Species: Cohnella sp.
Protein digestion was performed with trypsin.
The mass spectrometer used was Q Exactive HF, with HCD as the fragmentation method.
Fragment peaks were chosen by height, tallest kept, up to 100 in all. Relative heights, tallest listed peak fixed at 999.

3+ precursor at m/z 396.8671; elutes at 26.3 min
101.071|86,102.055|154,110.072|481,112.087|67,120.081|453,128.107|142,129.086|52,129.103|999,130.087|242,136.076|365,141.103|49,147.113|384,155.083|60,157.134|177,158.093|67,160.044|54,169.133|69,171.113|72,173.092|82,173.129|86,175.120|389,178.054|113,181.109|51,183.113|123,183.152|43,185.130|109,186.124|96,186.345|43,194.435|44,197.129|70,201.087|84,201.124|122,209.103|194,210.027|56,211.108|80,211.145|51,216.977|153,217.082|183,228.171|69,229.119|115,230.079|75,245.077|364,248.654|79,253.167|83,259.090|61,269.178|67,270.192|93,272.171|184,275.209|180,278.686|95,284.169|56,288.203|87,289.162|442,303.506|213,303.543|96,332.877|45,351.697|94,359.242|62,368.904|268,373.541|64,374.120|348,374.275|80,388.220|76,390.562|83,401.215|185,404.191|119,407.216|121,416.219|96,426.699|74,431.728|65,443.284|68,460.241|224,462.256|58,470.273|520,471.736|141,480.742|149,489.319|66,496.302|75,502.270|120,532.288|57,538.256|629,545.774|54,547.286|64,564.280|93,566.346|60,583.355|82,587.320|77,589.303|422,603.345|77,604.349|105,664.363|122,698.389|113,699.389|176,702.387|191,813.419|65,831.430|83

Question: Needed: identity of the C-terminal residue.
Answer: R (arginine).

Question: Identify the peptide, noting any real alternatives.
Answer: IDEEIGKDNR
Confidence: 99%
Close rivals: n/a

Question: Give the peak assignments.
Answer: E immonium (102.055) | R-NH3 immonium (112.087) | y1-NH3 (158.093) | y1 (175.120) | a2 (201.124) | b2-H2O (211.108) | b2 (229.119) | y2 (289.162) | y6++ (351.697) | internal DEE (374.120) | y3 (404.191) | y7-H2O++ (407.216) | y7++ (416.219) | y8-H2O++ (471.736) | y8++ (480.742) | y4 (532.288) | y9++ (538.256) | y5 (589.303) | y6 (702.387) | y7-H2O (813.419) | y7 (831.430)
Likely also present: LRAEIDNVKK, 3+, precursor 395.90. Ions: y1 (147.113) | b2 (270.192) | y2 (275.209) | y3 (374.275) | b4 (470.273) | b5 (583.355) | y5 (603.345) | b6 (698.389)